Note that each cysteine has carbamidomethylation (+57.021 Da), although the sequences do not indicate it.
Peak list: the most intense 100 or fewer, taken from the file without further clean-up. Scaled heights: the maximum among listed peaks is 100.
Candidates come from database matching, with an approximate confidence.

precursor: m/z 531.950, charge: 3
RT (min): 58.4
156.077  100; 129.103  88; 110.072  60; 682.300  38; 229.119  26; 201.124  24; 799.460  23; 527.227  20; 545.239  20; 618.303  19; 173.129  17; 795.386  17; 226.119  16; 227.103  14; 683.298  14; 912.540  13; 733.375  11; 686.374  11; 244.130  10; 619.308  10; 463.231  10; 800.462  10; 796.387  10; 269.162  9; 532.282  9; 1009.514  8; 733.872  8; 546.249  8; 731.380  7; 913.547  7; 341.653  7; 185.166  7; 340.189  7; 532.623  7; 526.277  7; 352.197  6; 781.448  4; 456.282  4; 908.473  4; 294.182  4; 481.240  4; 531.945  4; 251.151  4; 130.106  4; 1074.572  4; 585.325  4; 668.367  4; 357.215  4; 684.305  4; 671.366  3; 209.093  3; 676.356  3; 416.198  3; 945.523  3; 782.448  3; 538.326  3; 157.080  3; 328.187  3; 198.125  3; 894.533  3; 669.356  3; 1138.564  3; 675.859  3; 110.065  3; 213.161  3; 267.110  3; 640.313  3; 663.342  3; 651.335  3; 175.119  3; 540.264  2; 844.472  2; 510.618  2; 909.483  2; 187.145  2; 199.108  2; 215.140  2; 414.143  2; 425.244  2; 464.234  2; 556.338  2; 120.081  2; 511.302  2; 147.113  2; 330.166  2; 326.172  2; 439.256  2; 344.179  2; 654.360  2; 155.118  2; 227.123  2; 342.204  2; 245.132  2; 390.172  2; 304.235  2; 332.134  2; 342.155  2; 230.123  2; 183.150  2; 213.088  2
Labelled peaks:
y1 +H	156.077
y2 +I	269.162
y3 +M[+15.9949]	416.198
y4 +E	545.239
y5 +H	682.300
y5++	341.653
y6 +L	795.386
y7 +L	908.473
y8 +T	1009.514
y9 +E	1138.564
y11++ +LV	675.859
y12++ +D	733.375
b2 +KD	244.130
b3 +L	357.215
b4 +V	456.282
b5 +E	585.325
b6 +T	686.374
b7 +L	799.460
b8 +L	912.540
b11++ +HEM[+15.9949]	663.342
y2-H2O	251.151
y3-CH4SO	352.197
y4-CH4SO	481.240
y4-H2O	527.227
y5-CH4SO	618.303
y7-CH4SO	844.472
y8-CH4SO	945.523
b2-H2O	226.119
b2-NH3	227.103
b3-NH3	340.189
b4-NH3	439.256
b6-H2O	668.367
b7-H2O	781.448
b8-H2O	894.533
parent-CH4SO+++	510.618
parent-NH3+++	526.277
internal-LV-CO	185.166
internal-TL-CO	187.145
internal-DL-CO	201.124
internal-LV	213.161
internal-TL	215.140
internal-DL	229.119
internal-HE	267.110
internal-DLV	328.187
internal-VET	330.166
internal-LVE	342.204
internal-EM[+15.9949]I	390.172
internal-HEM[+15.9949]	414.143
immonium H	110.072
y1 13C	157.080
b2-H2O 13C	227.123
internal-DL 13C	230.123
b2 13C	245.132
y5++ 13C	342.155
y5-CH4SO 13C	619.308
y11++ 13C	676.356
y5 13C	683.298
y5 13C2	684.305
y12++ 13C	733.872
b7-H2O 13C	782.448
y6 13C	796.387
b7 13C	800.462
y7 13C	909.483
b8 13C	913.547
ID: KDLVETLLHEM[+15.9949]IH
Estimated confidence: very high, 99%
Modified residues: oxidation on M11
Calculated mass: 1592.8232 Da
Matched intensity: 74%
Source protein: DNA-dependent metalloprotease SPRTN (SPRTN, Q9H040)
Organism: Homo sapiens

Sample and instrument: Derived from Homo sapiens. Precursor fragmentation: HCD.